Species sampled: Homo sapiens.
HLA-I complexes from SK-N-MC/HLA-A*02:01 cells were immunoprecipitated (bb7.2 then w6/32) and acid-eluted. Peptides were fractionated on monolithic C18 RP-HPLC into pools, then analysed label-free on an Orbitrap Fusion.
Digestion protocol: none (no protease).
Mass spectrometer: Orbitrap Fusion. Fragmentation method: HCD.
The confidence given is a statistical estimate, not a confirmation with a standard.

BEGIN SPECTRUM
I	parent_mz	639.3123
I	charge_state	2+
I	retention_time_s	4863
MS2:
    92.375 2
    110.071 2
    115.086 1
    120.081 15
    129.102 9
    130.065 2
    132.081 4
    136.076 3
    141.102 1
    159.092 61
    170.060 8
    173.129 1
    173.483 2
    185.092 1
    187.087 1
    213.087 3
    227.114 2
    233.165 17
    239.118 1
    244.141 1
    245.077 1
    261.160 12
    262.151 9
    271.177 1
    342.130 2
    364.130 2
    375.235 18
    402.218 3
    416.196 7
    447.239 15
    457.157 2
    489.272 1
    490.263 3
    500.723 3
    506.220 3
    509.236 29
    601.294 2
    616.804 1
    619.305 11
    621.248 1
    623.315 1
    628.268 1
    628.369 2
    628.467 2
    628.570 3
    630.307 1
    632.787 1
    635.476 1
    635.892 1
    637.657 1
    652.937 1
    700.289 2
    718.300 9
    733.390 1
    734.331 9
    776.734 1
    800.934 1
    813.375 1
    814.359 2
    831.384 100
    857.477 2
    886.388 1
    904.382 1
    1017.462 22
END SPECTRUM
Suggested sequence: FLWPDEDSRL
How sure: very high, 99%
Also possible: n/a
Formula: C59H84N14O18
Precursor mass error: +1.0 ppm
Share of listed intensity explained: 79%
Bond coverage: 6 of 9
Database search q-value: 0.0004
Protein's organism: Homo sapiens
Order taken from the database: F1-L2, S8-L10
Explained peaks:
- 375.235: y3
- 490.263: y4
- 619.305: y5
- 734.331: y6
- 831.384: y7
- 416.196: y7 2+
- 1017.462: y8
- 509.236: y8 2+
- 261.160: b2
- 447.239: b3
- 271.177: y2-NH3
- 601.294: y5-H2O
- 813.375: y7-H2O
- 814.359: y7-NH3
- 500.723: y8-NH3 2+
- 233.165: a2
- 630.307: precursor-H2O 2+
- 185.092: internal-PD-CO
- 213.087: internal-PD
- 244.141: internal-SR
- 245.077: internal-DE
- 342.130: internal-PDE
- 457.157: internal-PDED
- 700.289: internal-PDEDSR
- 120.081: immonium F
- 159.092: immonium W